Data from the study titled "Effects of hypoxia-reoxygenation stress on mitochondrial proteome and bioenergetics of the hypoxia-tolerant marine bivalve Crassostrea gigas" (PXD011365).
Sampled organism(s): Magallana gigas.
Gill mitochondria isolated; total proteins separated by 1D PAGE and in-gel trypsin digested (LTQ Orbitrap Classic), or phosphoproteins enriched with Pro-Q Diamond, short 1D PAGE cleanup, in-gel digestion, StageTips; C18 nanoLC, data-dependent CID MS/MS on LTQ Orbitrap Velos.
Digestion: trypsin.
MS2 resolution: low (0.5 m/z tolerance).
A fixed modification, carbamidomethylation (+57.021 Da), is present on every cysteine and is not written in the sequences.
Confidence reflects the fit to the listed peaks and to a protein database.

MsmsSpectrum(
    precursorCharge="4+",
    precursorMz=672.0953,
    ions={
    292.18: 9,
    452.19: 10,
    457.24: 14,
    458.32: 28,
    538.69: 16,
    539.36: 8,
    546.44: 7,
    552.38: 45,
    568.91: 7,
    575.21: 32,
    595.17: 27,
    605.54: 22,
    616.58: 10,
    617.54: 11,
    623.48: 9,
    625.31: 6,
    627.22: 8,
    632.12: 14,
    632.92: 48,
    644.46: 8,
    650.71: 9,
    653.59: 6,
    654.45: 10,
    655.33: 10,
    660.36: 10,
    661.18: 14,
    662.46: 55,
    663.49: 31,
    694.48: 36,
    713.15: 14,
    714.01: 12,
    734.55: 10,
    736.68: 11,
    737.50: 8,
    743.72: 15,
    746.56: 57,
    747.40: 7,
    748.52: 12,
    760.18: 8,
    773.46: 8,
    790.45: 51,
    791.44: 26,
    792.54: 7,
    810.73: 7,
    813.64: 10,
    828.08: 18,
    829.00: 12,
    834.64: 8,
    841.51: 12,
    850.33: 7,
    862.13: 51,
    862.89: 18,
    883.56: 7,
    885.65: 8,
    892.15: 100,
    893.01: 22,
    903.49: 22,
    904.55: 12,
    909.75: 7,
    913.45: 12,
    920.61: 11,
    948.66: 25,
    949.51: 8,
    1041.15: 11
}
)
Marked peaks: 458.32 = y4, 605.54 = y5 +F, 662.46 = y6 +G, 790.45 = y7 +Q, 834.64 = y23^3, 568.91 = b11^2, 625.31 = b12^2 +L, 746.56 = b15^2 +GGQ, 828.08 = b16^2 +Y, 892.15 = b17^2 +Q, 948.66 = b18^2 +I, 1041.15 = b20^2 +QG, 644.46 = y6-H2O, 773.46 = y7-NH3, 616.58 = b12-H2O^2, 903.49 = y8 or b9-H2O, 663.49 = y6+i, 791.44 = y7+i
Best candidate: IAAVNADEHQSLGGQYQIQGFPTIK
Reliability: very high
Next best: n/a
Mods: none
Elemental formula: C119H185N33O38
Calculated monoisotopic mass: 2684.3558 Da
Bonds covered: 10 of 24
Observed mass: 2684.352 Da
Residues whose order the peaks leave open: I1-A2, A3-S11, G13-Q15, P22-K25